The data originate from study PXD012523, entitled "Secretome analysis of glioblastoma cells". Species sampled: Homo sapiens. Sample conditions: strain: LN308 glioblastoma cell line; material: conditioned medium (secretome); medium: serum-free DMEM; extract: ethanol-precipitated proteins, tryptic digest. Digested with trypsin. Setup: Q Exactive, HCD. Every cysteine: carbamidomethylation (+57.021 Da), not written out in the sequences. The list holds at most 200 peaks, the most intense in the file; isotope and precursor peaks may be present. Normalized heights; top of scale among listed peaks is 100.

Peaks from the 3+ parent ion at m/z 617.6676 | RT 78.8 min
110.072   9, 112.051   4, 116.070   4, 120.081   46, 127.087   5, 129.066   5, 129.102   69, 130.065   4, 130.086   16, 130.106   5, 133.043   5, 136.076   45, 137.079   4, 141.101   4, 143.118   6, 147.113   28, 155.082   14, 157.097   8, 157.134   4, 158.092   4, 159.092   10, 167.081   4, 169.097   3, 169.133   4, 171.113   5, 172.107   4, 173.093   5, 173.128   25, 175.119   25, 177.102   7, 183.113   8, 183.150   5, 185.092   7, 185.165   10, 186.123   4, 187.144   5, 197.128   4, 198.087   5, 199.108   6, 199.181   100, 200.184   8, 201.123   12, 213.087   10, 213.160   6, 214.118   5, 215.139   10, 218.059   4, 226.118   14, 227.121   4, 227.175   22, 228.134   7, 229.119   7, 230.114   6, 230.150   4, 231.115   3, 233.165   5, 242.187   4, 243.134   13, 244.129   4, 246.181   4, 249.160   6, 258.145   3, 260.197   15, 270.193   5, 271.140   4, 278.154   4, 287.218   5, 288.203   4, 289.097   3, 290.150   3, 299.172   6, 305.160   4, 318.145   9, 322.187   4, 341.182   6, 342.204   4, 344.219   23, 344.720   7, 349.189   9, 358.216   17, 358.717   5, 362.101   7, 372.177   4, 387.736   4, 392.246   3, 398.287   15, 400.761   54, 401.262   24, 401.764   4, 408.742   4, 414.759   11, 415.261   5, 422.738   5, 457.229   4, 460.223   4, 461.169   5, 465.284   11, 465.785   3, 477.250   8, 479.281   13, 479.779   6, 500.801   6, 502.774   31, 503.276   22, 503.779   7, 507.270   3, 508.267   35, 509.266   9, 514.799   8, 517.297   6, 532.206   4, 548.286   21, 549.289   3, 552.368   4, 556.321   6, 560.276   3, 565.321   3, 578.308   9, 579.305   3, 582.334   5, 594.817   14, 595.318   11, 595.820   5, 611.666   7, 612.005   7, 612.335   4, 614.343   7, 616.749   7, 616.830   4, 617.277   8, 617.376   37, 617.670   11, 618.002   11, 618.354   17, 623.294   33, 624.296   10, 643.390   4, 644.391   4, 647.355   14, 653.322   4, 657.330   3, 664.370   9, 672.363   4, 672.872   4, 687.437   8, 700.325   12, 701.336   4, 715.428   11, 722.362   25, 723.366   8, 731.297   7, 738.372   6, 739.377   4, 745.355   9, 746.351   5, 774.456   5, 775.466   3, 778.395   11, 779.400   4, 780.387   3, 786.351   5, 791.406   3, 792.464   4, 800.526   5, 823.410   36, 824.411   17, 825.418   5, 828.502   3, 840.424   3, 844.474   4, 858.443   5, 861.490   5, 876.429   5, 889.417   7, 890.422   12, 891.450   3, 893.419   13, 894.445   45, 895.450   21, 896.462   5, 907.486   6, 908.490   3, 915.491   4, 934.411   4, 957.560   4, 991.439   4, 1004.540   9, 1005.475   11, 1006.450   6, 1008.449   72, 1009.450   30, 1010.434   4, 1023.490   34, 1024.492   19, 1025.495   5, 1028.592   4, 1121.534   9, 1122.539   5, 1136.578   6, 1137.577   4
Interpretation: RLKPGYLEATVDWFR - near certain
Modified residues: none
Calculated monoisotopic mass: 1849.9839 Da
Cleavages seen: 11 of 14
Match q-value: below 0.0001
Order not fixed by the main ion series: R1-L2, P4-Y6
Peaks accounted for:
- 120.081: immonium F
- 894.445: y7
- 136.076: immonium Y
- 823.410: y6
- 508.267: y3
- 1023.490: y8
- 623.294: y4
- 175.119: y1
- 722.362: y5
- 895.450: y7 isotope
- 1024.492: y8 isotope
- 358.216: b6 2+
- 824.411: y6 isotope
- 398.287: b3
- 479.281: b8 2+
- 414.759: b7 2+
- 715.428: b6
- 618.002: parent 3+ isotope
- 1005.475: y8-H2O
- 617.670: parent 3+
- 159.092: immonium W
- 624.296: y4 isotope
- 509.266: y3 isotope
- 318.145: int. PGY
- 723.366: y5 isotope
- 514.799: b9 2+
- 611.666: parent-H2O 3+
- 612.005: parent-H2O 3+ isotope
- 1136.578: y9
- 556.321: b10-H2O 2+
- 479.779: b8 2+ isotope
- 415.261: b7 2+ isotope
- 358.717: b6 2+ isotope
- 825.418: y6 2nd isotope
- 876.429: y7-H2O
- 270.193: b2
- 1025.495: y8 2nd isotope
- 127.087: b2-NH3 2+
- 957.560: b8
- 158.092: y1-NH3
- 1137.577: y9 isotope
- 305.160: y2-NH3
- 322.187: y2
- 612.335: parent-H2O 3+ 2nd isotope
- 137.079: immonium Y isotope
- 1028.592: b9
- 565.321: b10 2+
- 560.276: y9-NH3 2+
- 791.406: y13 2+
- 828.502: b7